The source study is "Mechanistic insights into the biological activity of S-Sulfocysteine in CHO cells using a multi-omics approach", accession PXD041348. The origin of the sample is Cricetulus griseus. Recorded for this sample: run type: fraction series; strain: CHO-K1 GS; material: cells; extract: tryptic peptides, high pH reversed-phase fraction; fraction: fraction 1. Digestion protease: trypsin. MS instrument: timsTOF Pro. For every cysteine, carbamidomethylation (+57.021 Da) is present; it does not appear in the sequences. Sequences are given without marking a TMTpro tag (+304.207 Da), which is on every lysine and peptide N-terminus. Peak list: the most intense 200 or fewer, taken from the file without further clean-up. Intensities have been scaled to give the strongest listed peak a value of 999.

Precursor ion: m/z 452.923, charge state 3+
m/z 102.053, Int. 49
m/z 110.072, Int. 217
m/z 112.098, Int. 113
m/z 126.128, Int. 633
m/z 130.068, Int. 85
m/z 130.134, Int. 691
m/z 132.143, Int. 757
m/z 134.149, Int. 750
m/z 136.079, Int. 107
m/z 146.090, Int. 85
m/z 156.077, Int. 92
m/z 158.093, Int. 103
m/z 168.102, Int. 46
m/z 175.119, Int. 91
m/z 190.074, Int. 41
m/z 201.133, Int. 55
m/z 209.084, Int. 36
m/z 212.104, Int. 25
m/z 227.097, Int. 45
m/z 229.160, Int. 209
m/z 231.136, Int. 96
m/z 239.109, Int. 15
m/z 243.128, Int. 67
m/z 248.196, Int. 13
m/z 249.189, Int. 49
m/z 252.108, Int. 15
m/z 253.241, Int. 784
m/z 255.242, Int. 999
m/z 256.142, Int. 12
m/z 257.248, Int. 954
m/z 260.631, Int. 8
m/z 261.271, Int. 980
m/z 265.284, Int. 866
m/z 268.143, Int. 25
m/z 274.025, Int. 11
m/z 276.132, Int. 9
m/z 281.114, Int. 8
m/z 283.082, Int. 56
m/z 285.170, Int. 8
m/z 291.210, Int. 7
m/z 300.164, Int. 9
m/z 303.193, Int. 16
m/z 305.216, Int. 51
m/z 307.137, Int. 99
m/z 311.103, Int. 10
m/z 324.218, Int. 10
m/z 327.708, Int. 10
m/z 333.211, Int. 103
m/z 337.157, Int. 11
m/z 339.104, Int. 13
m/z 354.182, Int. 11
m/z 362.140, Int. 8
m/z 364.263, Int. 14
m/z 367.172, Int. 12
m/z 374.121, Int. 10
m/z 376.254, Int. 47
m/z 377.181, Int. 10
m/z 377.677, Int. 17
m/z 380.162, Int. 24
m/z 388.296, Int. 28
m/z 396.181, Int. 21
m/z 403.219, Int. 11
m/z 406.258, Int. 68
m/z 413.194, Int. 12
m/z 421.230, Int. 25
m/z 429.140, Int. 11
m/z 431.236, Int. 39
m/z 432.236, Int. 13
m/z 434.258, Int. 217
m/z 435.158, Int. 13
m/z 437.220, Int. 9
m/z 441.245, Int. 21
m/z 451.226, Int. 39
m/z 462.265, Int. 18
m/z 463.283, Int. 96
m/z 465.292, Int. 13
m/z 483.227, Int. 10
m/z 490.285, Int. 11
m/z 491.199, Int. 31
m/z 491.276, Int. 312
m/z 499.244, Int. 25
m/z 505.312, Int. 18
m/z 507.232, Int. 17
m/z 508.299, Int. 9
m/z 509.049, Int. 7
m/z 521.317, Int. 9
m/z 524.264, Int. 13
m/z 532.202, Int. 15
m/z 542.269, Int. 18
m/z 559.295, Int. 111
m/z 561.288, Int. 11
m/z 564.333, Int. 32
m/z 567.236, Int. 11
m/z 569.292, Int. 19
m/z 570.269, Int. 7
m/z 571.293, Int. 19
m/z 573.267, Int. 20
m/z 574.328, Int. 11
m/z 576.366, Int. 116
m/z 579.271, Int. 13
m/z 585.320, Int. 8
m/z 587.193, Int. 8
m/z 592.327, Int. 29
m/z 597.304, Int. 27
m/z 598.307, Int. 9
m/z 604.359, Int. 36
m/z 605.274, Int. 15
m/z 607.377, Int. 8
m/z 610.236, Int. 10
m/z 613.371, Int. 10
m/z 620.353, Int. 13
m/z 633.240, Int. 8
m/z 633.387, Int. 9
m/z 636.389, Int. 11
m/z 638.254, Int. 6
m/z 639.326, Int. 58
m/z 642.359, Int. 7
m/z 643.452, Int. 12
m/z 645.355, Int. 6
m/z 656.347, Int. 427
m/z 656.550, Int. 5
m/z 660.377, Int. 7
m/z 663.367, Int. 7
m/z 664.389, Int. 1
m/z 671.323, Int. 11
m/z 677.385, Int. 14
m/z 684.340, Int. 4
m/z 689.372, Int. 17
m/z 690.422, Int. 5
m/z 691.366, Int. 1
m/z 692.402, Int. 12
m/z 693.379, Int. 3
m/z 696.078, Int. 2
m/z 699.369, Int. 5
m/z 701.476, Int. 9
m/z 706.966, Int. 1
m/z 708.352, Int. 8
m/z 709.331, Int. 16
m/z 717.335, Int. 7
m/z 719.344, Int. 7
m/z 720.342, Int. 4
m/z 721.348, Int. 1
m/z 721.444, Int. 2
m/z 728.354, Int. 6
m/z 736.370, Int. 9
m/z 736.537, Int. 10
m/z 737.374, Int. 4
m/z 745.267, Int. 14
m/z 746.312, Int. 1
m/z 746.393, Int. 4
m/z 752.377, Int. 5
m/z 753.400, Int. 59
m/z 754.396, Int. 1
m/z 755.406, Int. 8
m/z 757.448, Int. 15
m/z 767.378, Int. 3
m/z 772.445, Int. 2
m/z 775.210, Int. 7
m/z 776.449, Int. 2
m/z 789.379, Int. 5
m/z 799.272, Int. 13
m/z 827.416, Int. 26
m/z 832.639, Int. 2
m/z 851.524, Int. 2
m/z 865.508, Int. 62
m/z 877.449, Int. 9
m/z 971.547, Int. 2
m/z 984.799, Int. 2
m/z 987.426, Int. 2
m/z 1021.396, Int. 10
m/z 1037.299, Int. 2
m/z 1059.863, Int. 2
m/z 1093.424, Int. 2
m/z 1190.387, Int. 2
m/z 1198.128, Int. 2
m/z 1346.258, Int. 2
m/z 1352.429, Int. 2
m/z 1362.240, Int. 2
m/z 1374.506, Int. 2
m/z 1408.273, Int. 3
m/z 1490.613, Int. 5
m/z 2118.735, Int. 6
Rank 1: EGIPPQQQR
Confidence: 0.99
Formula: C52[13C]7H98N16[15N]2O18
Intensity explained: 38%
Bonds covered: 7 of 8
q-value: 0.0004
Protein: Ubiquitin-like protein NEDD8 (Nedd8, G3HDD4)
Organism: Cricetulus griseus
Observed mass: 1355.747 Da
Order not fixed by the main ion series: none
Labelled peaks:
m/z 175.12: y1
m/z 431.24: y3
m/z 559.30: y4
m/z 656.35: y5
m/z 753.40: y6
m/z 434.26: b1
m/z 491.28: b2
m/z 604.36: b3
m/z 158.09: y1-NH3
m/z 542.27: y4-NH3
m/z 639.33: y5-NH3
m/z 736.37: y6-NH3
m/z 406.26: a1
m/z 463.28: a2
m/z 576.37: a3
m/z 305.22: whole tag
m/z 126.13: tag reporter
m/z 130.13: tag reporter
m/z 132.14: tag reporter
m/z 134.15: tag reporter
m/z 432.24: y3 13C
m/z 737.37: y6-NH3 13C